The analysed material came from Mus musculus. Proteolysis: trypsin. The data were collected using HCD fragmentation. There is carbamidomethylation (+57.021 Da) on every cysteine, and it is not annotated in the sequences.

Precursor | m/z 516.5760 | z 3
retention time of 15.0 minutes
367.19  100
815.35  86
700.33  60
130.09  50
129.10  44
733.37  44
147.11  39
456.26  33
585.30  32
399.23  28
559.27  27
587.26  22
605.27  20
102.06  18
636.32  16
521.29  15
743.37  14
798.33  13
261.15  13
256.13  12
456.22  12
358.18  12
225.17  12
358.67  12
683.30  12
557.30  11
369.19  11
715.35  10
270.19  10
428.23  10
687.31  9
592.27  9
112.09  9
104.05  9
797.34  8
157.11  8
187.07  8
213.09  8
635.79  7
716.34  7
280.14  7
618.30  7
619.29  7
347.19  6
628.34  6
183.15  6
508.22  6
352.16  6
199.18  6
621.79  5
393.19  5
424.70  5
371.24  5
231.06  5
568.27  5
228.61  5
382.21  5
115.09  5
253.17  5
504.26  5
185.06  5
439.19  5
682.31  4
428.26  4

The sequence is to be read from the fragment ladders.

The precursor has m/z 516.5760 and charge 3+, which gives a neutral mass of 1546.706 Da.

y series, read from the C-terminus, starting from water plus a proton (19.018):
y1 147.11: +128.09 = K
y 521.29: +374.18 = residues left unassigned
y 636.32: +115.03 = D
y 733.37: +97.05 = P
Gap between the last y ion and the whole peptide (MH+): 814.34 = residues left unassigned

Series: b; read from: N-terminus; start: a proton (1.007):
b2 270.19: +269.18 = a mass that would fit L/I + R
b3 399.23: +129.04 = E
b4 456.26: +57.03 = G
b5 585.30: +129.04 = E
b6 700.33: +115.03 = D
b7 815.35: +115.02 = D

Sequence with mass gaps: <269.18>EGEDDPD<374.18>K.

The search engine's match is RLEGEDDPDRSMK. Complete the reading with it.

The gap of 269.18 is RL, calculated 269.185.
The gap of 374.18 is RSM, calculated 374.174.
Total: 1546.705 Da calculated, 1546.706 Da from the precursor.

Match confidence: very strong, 99%
Labelled peaks: 147.11: y1, 521.29: y4, 261.15: y4²⁺, 636.32: y5, 733.37: y6, 367.19: y6²⁺, 424.70: y7²⁺, 270.19: b2, 399.23: b3, 456.26: b4, 585.30: b5, 700.33: b6, 815.35: b7, 592.27: b10²⁺, 635.79: b11²⁺, 129.10: y1-H2O, 130.09: y1-NH3, 504.26: y4-NH3, 618.30: y5-H2O, 619.29: y5-NH3, 715.35: y6-H2O, 716.34: y6-NH3, 358.18: y6-H2O²⁺, 358.67: y6-NH3²⁺, 687.31: y12-H2O²⁺, 253.17: b2-NH3, 382.21: b3-NH3, 568.27: b5-NH3, 682.31: b6-H2O, 683.30: b6-NH3, 797.34: b7-H2O, 798.33: b7-NH3, 371.24: a3, 428.26: a4, 557.30: a5, 187.07: internal-EG, 213.09: internal-DP, 231.06: internal-DD, 369.19: internal-PDR, 456.22: internal-PDRS, 587.26: internal-PDRSM, 102.06: immonium E, 104.05: immonium M, 112.09: immonium R-NH3